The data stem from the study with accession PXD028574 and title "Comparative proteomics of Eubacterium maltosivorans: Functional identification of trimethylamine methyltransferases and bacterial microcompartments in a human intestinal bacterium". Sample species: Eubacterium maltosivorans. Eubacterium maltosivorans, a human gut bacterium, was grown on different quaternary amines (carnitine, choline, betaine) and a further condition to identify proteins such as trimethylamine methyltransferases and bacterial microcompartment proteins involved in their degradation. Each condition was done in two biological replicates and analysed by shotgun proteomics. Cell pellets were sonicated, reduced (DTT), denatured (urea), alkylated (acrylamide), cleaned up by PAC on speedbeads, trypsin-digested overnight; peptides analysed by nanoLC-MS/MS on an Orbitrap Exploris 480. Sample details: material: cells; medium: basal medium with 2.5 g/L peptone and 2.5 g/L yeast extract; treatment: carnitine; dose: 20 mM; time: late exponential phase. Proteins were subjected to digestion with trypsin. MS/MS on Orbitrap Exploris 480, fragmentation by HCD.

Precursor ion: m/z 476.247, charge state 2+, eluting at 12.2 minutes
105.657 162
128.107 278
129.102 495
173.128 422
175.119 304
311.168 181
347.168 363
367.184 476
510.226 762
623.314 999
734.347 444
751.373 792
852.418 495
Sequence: VTQLYGDR, probability 0.99
Mods: none
Intensity explained: 85%
Bonds covered: 6 of 7
From protein: Pyruvate:ferredoxin oxidoreductase (nifJ, A0A4P9C5U9)
Precursor neutral mass: 950.479 Da
Termini: one end was not made by the enzyme
Stretches of unproven order: G6-D7
Peak assignments:
- 623.31: y5
- 751.37: y6
- 510.23: y4
- 852.42: y7
- 367.18: y6-H2O++
- 734.35: y6-NH3
- 173.13: a2
- 347.17: y3
- 175.12: y1
- 311.17: b3-H2O